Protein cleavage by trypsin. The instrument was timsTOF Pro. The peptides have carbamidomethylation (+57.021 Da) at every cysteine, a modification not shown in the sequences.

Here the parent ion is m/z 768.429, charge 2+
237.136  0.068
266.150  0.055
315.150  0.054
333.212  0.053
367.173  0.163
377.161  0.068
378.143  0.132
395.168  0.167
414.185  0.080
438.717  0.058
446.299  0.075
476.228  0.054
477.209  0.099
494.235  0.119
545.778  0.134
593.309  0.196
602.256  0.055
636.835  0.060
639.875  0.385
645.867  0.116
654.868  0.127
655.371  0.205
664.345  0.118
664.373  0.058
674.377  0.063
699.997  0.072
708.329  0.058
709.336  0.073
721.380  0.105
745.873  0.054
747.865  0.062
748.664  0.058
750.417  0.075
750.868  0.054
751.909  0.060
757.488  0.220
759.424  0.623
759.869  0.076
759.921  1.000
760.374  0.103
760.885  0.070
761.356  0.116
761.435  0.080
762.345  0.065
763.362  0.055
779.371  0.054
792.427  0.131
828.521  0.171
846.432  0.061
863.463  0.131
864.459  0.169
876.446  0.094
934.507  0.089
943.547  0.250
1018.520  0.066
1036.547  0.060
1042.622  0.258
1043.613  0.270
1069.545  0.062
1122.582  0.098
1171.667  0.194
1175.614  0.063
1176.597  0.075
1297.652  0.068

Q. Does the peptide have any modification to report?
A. Nope.

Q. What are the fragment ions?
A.
333.212: y3
446.299: y4
757.488: y7
828.521: y8
943.547: y9
1042.622: y10
639.875: y12++
395.168: b3
494.235: b4
593.309: b5
708.329: b6
779.371: b7
438.717: b8++
545.778: b10++
377.161: b3-H2O
378.143: b3-NH3
476.228: b4-H2O
477.209: b4-NH3
761.356: b7-H2O
762.345: b7-NH3
636.835: b12-H2O++
367.173: a3
759.424: precursor-H2O++
759.921: precursor-NH3++
237.136: int(HV)

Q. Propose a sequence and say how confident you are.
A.
#1 QEHVVDAPTLISVK (confidence 99%)

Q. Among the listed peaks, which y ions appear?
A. y3, y4, y7, y8, y9, y10 and y12.

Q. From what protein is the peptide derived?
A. VWFA domain-containing protein (EDS130_LOCUS23597, A0A814U0L1, Adineta ricciae), residues 441 to 454; the same sequence is also encoded elsewhere (other genes: 5).

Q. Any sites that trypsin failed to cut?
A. It has none.

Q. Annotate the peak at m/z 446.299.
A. Identity of m/z 446.299: y4 - the last 4 residues (ISVK), charge 1+.